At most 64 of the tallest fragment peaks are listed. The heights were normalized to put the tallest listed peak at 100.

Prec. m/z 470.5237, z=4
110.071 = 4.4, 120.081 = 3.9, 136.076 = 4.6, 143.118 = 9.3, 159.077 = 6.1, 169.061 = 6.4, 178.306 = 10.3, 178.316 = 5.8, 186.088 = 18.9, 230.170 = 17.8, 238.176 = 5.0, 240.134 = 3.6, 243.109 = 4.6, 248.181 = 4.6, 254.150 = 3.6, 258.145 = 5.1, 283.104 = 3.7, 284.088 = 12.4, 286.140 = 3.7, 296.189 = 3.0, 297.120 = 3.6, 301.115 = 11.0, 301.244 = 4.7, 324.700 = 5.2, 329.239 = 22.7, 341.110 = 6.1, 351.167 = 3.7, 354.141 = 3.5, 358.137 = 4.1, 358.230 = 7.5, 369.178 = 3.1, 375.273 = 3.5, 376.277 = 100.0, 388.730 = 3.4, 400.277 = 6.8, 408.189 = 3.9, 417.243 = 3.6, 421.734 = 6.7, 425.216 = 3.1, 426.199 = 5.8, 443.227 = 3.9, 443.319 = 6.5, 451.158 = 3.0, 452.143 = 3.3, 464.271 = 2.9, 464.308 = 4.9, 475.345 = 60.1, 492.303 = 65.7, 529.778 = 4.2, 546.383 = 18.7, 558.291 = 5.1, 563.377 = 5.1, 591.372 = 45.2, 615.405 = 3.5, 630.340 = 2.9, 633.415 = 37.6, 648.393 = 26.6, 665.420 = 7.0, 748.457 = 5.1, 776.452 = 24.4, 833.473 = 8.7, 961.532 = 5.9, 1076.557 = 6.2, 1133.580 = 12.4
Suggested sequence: [TMT6plex]-VYVGQGQDGISAVK[TMT6plex]
Posterior probability: 99%
Alternatives: -
Elemental formula: C78[13C]8H141N19[15N]2O25; Monoisotopic mass: 1878.0617 Da; Precursor error: +2.1 ppm; Matched intensity: 76%; Bonds covered: 13 of 13; Neutral mass: 1878.066 Da
Fragment matches: immonium Y = 136.076, int SA = 159.077, int GQ = 186.088, whole tag = 230.170, y(2)++ = 238.176, int GIS-H2O = 240.134, int GQG = 243.109, int GIS = 258.145, int DGI = 286.140, int GQD = 301.115, a(1)+ = 301.244, b(1)+ = 329.239, int GQDG = 358.137, y(1)+ = 376.277, a(2)+ = 464.308, y(2)+ = 475.345, b(2)+ = 492.303, y(3)+ = 546.383, a(3)+ = 563.377, b(3)+ = 591.372, y(4)-H2O+ = 615.405, y(4)+ = 633.415, b(4)+ = 648.393, a(5)+ = 748.457, b(5)+ = 776.452, b(6)+ = 833.473, b(7)+ = 961.532, b(8)+ = 1076.557, b(9)+ = 1133.580

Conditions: The biological source of the sample is Arabidopsis thaliana. Experimental condition: strain: Col-4; material: seedlings; genotype: wild type; medium: half-strength Murashige and Skoog, 1% sucrose, agar; fraction: 5. Protein digestion was performed with trypsin. The measurements used Orbitrap Fusion Lumos as the mass spectrometer and HCD for fragmentation.